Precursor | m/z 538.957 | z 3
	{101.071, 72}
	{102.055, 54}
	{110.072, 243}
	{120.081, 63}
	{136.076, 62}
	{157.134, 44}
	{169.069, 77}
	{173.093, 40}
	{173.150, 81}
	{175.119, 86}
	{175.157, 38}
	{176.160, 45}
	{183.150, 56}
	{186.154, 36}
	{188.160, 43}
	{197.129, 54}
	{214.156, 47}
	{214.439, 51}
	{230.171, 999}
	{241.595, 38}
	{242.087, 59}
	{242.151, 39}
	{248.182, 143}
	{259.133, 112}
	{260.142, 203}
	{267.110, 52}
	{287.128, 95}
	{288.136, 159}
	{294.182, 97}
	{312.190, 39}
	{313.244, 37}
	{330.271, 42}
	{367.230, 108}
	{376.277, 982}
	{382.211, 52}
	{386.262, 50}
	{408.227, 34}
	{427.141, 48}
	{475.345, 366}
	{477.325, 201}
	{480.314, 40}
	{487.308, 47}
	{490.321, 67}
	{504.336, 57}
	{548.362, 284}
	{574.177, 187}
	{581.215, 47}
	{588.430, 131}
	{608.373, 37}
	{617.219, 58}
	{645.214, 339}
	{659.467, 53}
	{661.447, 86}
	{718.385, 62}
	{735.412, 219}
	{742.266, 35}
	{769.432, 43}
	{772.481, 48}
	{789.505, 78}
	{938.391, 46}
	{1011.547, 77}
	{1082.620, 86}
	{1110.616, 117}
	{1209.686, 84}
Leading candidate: HEC(+57.02)M(+15.99)APLTALVK(+229.16), 0.99
Chemical formula: C67[13C]4H120N17[15N]O20S2; Calculated mass: 1613.8472 Da; Bond coverage: 9 of 11; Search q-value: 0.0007; Organism: Homo sapiens; Observed mass: 1613.849 Da
Assignments: y1 at 376.277, y2 at 475.345, y3 at 588.430, y4 at 659.467, b2 at 267.110, b3 at 427.141, b4 at 574.177, b5 at 645.214, b6 at 742.266, b5-CH4SO at 581.215, b8-H2O at 938.391, a5 at 617.219, int PLT-H2O at 294.182, int PLT at 312.190, imm E at 102.055, imm H at 110.072, intact tag at 230.171

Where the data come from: Derived from Homo sapiens. Digested with trypsin. Tandem mass spectra were obtained on Q Exactive HF-X. Fragment peaks have been charge-reduced to 1+ wherever their charge could be determined.